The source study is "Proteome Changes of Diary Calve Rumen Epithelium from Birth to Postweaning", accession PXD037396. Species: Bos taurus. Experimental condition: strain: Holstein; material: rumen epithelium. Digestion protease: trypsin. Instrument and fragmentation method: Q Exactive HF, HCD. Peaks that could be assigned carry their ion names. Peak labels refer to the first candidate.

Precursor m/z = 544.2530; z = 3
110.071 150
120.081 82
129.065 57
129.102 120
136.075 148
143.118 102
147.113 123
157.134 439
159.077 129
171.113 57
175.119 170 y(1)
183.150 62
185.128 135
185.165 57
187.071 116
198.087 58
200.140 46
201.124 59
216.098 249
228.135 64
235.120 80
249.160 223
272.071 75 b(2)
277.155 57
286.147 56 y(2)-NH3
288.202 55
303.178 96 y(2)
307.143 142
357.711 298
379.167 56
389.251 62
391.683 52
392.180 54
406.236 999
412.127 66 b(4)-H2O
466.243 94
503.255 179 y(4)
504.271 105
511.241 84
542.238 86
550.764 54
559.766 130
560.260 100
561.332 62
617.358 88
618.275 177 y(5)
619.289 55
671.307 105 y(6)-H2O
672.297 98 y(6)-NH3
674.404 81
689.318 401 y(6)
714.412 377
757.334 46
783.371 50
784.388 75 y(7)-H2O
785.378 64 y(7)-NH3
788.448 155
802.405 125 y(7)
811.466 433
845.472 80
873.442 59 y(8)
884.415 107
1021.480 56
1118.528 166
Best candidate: (-17.03)-QC(+57.02)ASLQSAIADAEQR
Confidence in the match: very high, 99%
PTMs: cyclisation to pyroglutamate on the N-terminus and carbamidomethylation on C2
Formula: C65H107N21O26S
Calculated mass: 1629.7417 Da
Precursor error: -2.8 ppm
Intensity explained: 21%
Cleavages seen: 8 of 14
Observed mass: 1629.737 Da
Stretches of unproven order: Q1-C2, A3-S7, A12-E13